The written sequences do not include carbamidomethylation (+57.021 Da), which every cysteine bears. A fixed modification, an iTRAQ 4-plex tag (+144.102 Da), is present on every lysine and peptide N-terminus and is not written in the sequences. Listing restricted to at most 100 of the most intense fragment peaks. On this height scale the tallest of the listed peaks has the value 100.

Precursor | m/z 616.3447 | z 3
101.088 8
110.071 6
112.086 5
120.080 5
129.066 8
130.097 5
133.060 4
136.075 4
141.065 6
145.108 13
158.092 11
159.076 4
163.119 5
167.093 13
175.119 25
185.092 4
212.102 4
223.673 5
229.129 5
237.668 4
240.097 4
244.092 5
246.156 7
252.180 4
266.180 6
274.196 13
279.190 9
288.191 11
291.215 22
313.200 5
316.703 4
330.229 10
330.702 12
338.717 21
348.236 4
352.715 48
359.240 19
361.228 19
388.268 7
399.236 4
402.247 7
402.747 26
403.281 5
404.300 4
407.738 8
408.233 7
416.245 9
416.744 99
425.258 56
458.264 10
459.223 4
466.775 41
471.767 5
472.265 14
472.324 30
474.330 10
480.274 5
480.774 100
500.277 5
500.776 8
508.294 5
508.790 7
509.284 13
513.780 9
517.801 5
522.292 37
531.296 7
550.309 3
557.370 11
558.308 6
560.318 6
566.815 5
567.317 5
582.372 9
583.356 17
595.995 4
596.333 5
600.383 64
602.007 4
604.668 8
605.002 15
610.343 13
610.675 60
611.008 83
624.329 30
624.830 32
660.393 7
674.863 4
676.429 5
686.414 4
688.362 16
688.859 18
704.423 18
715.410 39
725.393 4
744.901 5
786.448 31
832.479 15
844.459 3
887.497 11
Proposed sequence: GKTEQQTADQLLAR 0.99
Elemental formula: C72[13C]6H135N23[15N]2O26; Monoisotopic mass: 1846.0152 Da; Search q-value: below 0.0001; Protein match: Laminin subunit gamma-1 (LAMC1, P11047); Location: 1328-1341
Ions assigned:
immonium R-NH3 112.086
intact tag 145.108
y1-NH3 158.092
y1 175.119
y2-NH3 229.129
b2 2+ 237.668
internal-DQ 244.092
y2 246.156
b3-H2O 2+ 279.190
b3 2+ 288.191
b4 2+ 352.715
y3 359.240
b5-H2O 2+ 407.738
b5-NH3 2+ 408.233
b5 2+ 416.744
b6-H2O 2+ 471.767
b6-NH3 2+ 472.265
y4 472.324
b2 474.330
b6 2+ 480.774
b7-H2O 2+ 522.292
b7 2+ 531.296
b3-H2O 557.370
b8-NH3 2+ 558.308
b8 2+ 566.815
b8 2+ isotope 567.317
y5-NH3 583.356
y5 600.383
p-H2O 3+ 610.343
p-NH3 3+ 610.675
p-NH3 3+ isotope 611.008
b9 2+ 624.329
b9 2+ isotope 624.830
a4 676.429
b4-H2O 686.414
b10 2+ 688.362
b10 2+ isotope 688.859
b4 704.423
y6 715.410
b11 2+ 744.901
y7 786.448
b5 832.479
y8 887.497

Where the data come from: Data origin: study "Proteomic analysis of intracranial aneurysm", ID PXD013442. The sample originates from Homo sapiens. The sample: material: brain vessel tissue; groups in itraq mix: control and three intracranial aneurysm subgroups (pooled). The proteins underwent trypsin digestion. Acquisition details: instrument LTQ Orbitrap, fragmentation HCD.